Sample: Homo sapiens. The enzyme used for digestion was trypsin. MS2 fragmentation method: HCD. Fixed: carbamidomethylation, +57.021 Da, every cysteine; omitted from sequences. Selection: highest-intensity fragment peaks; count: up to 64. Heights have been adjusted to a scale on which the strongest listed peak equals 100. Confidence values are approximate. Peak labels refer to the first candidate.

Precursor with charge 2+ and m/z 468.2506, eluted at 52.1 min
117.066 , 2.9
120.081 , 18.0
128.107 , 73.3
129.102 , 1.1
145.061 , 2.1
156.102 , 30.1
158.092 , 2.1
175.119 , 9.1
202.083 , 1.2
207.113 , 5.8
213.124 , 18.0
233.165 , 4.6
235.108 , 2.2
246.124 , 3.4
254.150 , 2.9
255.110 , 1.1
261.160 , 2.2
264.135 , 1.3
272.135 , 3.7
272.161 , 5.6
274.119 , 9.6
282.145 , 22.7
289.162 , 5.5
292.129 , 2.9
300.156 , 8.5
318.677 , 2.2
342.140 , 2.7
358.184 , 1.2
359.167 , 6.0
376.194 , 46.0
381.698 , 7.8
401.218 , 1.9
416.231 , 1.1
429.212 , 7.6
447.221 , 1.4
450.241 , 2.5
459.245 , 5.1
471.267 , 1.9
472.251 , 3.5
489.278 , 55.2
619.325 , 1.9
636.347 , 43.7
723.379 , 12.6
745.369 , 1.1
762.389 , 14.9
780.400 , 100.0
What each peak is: y_1 +R 175.12, y_2 +N 289.16, y_3 +S 376.19, y_4 +L 489.28, y_5 +F 636.35, y_5^2+ 318.68, y_6 +S 723.38, y_7 +G 780.40, b_1 +(+42.01)-I 156.10, b_2 +G 213.12, b_3 +S 300.16, b_4 +F 447.22, y_1-17 158.09, y_2-17 272.14, y_3-18 358.18, y_3-17 359.17, y_4-18 471.27, y_4-17 472.25, y_5-17 619.33, y_7-18 762.39, y_7-18^2+ 381.70, b_3-18 282.15, b_4-18 429.21, a_1 128.11, a_3 272.16, parent-18^2+ 459.25, internal-GS-28 117.07, internal-GS 145.06, internal-SN 202.08, internal-SF-28 207.11, internal-FL-28 233.17, internal-SF 235.11, internal-FL 261.16, internal-GSF-18 274.12, internal-GSF 292.13, F immonium 120.08
Proposed sequence: (+42.01)-IGSFLSNR, probability 0.99
Mods: acetylation on the N-terminus
Chemical formula: C41H66N12O13
Mass error: -0.6 ppm
Measured neutral mass: 934.487 Da
Residues whose order the peaks leave open: none